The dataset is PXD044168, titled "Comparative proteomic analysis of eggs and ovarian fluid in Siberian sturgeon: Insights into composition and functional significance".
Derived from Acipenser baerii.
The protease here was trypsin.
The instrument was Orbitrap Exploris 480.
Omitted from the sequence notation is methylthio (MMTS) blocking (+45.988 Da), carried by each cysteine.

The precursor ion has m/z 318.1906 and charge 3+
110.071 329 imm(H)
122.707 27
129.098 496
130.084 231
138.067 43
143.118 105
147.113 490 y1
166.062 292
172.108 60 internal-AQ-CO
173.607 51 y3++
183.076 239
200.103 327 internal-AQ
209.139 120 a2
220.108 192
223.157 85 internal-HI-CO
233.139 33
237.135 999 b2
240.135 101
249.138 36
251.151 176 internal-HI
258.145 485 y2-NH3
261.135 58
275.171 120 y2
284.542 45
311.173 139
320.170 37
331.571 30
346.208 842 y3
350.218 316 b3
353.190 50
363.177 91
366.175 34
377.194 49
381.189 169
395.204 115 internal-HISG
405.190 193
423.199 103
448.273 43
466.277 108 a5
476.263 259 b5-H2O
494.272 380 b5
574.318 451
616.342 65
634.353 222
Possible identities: {"VHISGIAQK": 0.99}
Chemical formula: C42H73N13O12 | Monoisotopic mass: 951.5502 Da | Mass error: -0.2 ppm | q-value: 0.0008 | Protein match: Vitellogenin (EOD39_12989, A0A662YPP2)